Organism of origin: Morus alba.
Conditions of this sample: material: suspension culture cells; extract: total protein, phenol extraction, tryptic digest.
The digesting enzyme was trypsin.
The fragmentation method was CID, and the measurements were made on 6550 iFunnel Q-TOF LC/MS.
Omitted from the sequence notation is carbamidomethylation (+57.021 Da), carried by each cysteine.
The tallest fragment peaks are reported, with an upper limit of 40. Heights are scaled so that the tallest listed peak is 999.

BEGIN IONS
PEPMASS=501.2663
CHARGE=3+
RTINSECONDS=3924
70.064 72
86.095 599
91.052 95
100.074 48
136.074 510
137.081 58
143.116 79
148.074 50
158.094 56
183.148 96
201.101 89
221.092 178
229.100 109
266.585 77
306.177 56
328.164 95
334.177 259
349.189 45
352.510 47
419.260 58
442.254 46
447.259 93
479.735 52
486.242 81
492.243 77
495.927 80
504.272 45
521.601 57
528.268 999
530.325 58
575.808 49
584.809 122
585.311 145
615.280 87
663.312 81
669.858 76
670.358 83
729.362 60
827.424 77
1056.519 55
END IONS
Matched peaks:
349.189,y3+
486.242,y4+
615.280,y5+
827.424,y7+
479.735,y8++
528.268,y9++
584.809,y10++
669.858,y12++
221.092,b2+
334.177,b3+
447.259,b4+
158.094,y1-NH3+
575.808,y10-H2O++
306.177,a3+
229.100,PM internal
70.064,imm. P
86.095,imm. L/I
136.074,imm. Y
585.311,y10++ iso1
670.358,y12++ iso1
Interpretation: YGLIPMVIEHSSR
P(correct): 0.99
PTMs: none
Matched intensity: 73%
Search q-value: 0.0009
Precursor neutral mass: 1500.777 Da
Residues whose order the peaks leave open: V7-I8, S11-R13